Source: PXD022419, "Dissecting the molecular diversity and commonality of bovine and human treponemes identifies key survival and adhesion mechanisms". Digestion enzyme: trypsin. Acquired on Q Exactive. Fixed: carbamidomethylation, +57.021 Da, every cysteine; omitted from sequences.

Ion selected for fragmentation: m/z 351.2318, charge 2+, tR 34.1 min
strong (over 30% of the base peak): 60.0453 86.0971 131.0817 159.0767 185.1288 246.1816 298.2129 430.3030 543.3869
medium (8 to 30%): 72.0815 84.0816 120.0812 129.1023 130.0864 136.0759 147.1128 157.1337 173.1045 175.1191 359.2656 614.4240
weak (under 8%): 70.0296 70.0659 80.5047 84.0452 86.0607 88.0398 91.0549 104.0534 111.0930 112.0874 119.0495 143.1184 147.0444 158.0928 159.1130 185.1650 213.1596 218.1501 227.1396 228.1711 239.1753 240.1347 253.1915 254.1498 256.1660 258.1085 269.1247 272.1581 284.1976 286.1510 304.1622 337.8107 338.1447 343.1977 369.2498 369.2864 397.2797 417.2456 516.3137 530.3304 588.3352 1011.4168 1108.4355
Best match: SALALVK
Confidence: very high, 99%
Modifications: none
Calculated monoisotopic mass: 700.4483 Da
Precursor error: +1.0 ppm
Bonds covered: 6 of 6
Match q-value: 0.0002
From protein: Ribonucleoside-diphosphate reductase subunit beta (nrdB, A0A0B7GXB1)
Precursor neutral mass: 700.449 Da
Order not fixed by the main ion series: none
Interpreted peaks:
y1+	147.1128
y2+	246.1816
y3+	359.2656
y4+	430.3030
y5+	543.3869
y6+	614.4240
b2+	159.0767
b3+	272.1581
b4+	343.1977
y1-H2O+	129.1023
y1-NH3+	130.0864
y2-H2O+	228.1711
b3-H2O+	254.1498
a1+	60.0453
a2+	131.0817
AL-CO internal	157.1337
AL internal	185.1288
LV-CO internal	185.1650
LV internal	213.1596
ALA internal	256.1660
ALV internal	284.1976
LAL internal	298.2129
ALAL internal	369.2498
LALV internal	397.2797
Imm-V	72.0815
Imm-K-NH3	84.0816
Imm-L/I	86.0971